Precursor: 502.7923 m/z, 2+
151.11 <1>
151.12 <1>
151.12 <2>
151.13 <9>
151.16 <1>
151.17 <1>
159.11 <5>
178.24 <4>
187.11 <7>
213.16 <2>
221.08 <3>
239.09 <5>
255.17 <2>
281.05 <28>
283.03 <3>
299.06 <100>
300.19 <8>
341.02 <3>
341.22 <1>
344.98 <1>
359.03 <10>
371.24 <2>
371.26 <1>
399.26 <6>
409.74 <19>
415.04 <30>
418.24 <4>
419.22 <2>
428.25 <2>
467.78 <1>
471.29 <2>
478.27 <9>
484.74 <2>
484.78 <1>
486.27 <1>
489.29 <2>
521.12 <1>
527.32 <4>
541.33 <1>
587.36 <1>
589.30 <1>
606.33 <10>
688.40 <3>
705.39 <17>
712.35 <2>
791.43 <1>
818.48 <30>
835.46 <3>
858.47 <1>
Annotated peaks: 159.11 is a_2; 187.11 is b_2; 300.19 is b_3; 341.22 is internal-IVQ; 371.26 is a_4; 399.26 is b_4; 409.74 is y_7++; 478.27 is y_4; 527.32 is b_5; 589.30 is y_5-NH3; 606.33 is y_5; 705.39 is y_6; 818.48 is y_7; 858.47 is b_8
Suggested sequence: SVIVQPFSK (prob. 99%)
Modifications: none
Formula: C47H77N11O13
Error: -0.2 ppm
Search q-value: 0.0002
Protein's organism: Homo sapiens
Stretches of unproven order: S1-V2, P6-S8
Likely co-fragmented peptide: AVFGVIGSQK, charge 2, m/z 503.29; its peaks: 419.22 is y_4; 587.36 is b_6; 688.40 is y_7; 835.46 is y_8

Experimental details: Origin (species): Homo sapiens. The sample: material: CD34-enriched hematopoietic progenitor cells from mobilized blood; clinical group: benign (no hematological malignancy); extract: HLA class I peptides (W6/32 immunoaffinity); method: nano-LC-MS/MS, Orbitrap Fusion Lumos, CID, positive. Prep note: protease digestion skipped. Fragmentation mode: CID.